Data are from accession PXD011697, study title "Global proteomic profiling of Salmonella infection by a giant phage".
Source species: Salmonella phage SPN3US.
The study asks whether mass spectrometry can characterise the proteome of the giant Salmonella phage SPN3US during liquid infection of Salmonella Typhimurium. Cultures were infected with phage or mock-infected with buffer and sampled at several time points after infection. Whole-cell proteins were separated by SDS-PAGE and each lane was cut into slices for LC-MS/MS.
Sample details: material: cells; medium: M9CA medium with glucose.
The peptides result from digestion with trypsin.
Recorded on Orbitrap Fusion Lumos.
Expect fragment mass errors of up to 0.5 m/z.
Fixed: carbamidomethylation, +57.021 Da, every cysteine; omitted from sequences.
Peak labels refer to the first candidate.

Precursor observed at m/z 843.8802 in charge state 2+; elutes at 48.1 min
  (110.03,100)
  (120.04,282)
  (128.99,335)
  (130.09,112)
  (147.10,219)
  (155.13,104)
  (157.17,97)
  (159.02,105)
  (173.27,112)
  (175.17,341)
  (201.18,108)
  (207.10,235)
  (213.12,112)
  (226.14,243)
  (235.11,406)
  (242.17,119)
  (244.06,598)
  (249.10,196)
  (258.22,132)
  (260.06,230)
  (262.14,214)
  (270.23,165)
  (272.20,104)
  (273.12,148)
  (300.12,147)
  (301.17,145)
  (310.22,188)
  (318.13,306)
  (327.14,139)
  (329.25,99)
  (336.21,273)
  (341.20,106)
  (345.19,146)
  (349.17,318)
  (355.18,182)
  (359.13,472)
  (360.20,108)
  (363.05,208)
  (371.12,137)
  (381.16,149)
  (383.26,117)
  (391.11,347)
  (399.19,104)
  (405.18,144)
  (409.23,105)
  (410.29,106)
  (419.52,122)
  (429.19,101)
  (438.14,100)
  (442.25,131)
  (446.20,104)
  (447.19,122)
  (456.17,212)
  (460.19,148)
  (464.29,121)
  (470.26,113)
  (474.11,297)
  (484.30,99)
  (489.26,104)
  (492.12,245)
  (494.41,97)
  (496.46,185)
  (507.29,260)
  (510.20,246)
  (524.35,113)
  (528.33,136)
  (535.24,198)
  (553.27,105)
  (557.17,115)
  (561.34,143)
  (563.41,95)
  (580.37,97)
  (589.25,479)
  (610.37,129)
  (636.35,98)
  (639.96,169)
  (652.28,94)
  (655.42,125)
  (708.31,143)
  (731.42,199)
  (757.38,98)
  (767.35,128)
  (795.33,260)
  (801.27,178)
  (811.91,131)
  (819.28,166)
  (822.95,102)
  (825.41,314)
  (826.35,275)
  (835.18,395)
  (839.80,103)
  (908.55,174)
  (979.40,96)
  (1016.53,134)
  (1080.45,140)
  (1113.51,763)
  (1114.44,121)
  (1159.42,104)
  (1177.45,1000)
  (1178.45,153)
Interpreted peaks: 359.13: y3; 460.19: y4; 561.34: y5; 708.31: y6; 795.33: y7; 908.55: y8; 1080.45: y10; 1177.45: y11; 639.96: y12(2+); 175.17: b2; 409.23: b4; 510.20: b5; 979.40: b10; 128.99: y1-H2O; 341.20: y3-H2O; 442.25: y4-H2O; 244.06: b3-H2O; 391.11: b4-H2O; 492.12: b5-H2O; 381.16: a4; 147.10: y1 or a2; 262.14: y2 or b3; 589.25: b6-H2O or y11(2+); 835.18: prec-H2O(2+); 120.04: F immonium; 360.20: y3 isotope; 1178.45: y11 isotope
Best hit: SSSFTPGDISM(+15.99)TTPDK
How sure: confident
Mods: oxidation on M11
Elemental formula: C70H111N17O29S
Theoretical neutral mass: 1685.7454 Da
Explained intensity: 38%
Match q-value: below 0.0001
Source protein: Putative virion structural protein 7 (SPN3US_0064, G5DEF7)
Observed mass: 1685.746 Da